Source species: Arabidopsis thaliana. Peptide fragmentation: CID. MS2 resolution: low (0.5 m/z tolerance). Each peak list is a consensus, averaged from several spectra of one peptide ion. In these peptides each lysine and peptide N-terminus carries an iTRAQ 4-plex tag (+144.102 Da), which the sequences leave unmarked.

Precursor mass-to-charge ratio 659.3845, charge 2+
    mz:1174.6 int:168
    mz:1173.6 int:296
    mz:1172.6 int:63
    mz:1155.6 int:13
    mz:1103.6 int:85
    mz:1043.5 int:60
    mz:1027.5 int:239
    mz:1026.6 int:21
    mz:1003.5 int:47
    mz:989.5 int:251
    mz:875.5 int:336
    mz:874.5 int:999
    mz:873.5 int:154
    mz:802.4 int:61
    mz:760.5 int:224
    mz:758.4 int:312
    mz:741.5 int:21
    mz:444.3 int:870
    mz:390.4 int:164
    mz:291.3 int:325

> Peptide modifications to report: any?
None.

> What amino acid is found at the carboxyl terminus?
K, that is, lysine.

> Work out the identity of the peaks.
291.3  y1
390.4  y2
444.3  b3
741.5  b6-NH3
758.4  b6
760.5  y6
874.5  y7
875.5  y7 isotope
989.5  y8
1027.5  b9

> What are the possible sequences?
AIDNAEGLVK 0.99

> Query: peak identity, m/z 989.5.
The peak at m/z 989.5 comes from y8, that is, the last 8 residues (DNAEGLVK), charge 1+.

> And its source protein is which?
Dihydrolipoyl dehydrogenase 1, mitochondrial (LPD1, Q9M5K3), residues 430 to 439.

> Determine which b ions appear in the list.
b3, b6 and b9.

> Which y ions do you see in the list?
y1, y2, y6, y7 and y8.